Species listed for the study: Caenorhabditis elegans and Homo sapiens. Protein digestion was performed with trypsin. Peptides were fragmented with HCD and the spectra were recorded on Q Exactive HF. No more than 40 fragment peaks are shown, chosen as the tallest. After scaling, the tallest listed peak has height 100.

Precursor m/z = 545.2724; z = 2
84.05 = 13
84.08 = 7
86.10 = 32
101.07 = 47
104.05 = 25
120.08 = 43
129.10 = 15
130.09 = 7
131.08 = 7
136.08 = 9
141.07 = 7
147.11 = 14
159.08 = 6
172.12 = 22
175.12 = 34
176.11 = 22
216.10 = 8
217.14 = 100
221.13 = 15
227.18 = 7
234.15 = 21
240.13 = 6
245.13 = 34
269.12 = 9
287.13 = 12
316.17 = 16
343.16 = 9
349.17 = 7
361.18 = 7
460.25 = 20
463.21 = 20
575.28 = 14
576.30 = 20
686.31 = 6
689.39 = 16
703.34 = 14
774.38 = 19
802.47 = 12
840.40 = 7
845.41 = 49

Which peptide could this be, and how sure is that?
{"MLAAQDVADR": "99%"}

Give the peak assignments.
84.05 (immonium Q-NH3), 86.10 (immonium L/I), 101.07 (immonium Q), 104.05 (immonium M), 175.12 (y1), 217.14 (a2), 245.13 (b2), 316.17 (b3), 343.16 (y6-H2O++), 361.18 (y3), 460.25 (y4), 575.28 (y5), 686.31 (y6-NH3), 703.34 (y6), 774.38 (y7), 845.41 (y8)

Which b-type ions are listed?
b2 and b3.

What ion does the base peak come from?
m/z 217.14 corresponds to a2, i.e. the first 2 residues (ML), charge 1+, minus CO.

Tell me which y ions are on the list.
y1, y3, y4, y5, y6, y7 and y8.